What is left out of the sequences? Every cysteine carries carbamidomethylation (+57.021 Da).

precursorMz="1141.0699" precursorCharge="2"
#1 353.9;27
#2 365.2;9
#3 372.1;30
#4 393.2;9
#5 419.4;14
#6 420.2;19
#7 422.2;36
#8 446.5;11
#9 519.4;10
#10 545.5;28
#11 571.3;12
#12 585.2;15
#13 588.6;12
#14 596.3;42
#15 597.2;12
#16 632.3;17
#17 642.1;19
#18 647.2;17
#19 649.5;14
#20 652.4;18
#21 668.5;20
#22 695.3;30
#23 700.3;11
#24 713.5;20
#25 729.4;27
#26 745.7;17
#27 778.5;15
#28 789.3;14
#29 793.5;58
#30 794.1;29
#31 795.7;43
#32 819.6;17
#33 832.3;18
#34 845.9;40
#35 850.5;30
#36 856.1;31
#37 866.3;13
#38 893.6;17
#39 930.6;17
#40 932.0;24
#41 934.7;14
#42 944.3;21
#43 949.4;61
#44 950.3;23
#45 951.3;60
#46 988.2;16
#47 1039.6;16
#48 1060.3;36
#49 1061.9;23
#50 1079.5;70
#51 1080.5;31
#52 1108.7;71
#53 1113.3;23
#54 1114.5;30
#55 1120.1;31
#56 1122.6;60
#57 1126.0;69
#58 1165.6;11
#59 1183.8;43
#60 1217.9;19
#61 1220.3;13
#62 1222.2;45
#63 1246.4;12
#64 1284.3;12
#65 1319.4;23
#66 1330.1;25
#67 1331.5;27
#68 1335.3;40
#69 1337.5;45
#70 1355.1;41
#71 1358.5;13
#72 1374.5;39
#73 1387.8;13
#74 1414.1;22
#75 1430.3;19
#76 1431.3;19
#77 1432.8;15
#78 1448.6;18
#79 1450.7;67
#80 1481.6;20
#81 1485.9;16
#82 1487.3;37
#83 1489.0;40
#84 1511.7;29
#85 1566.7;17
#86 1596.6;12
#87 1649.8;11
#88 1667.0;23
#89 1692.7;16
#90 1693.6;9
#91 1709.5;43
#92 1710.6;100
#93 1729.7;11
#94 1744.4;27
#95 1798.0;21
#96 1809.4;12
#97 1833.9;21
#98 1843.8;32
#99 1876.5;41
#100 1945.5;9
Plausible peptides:
1. ISDGVVLFIDAAEGVM[Dioxidation]LNTER | probable
Modifications: dioxidation on M16 | Elemental formula: C98H161N25O35S | Theoretical neutral mass: 2280.1308 Da | Mass error: -2.4 ppm | Share of listed intensity explained: 17% | Backbone bonds with an ion: 7 of 20 | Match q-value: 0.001 | Precursor neutral mass: 2280.125 Da
Interpreted peaks: b6 (571.3), y5 (632.3), y15^2 (856.1), b9 (944.3), y8 (951.3), y11 (1222.2), y12 (1337.5), b14 (1387.8), y13 (1450.7), b16 (1649.8), y15-H2O (1692.7), y15-H2O isotope (1693.6), y15 (1710.6)

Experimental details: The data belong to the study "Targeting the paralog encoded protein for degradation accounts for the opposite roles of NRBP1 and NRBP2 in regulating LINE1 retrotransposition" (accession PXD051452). Organism(s): Homo sapiens. Digestion: trypsin. Fragments were measured at unit resolution, so match them within 0.5 m/z.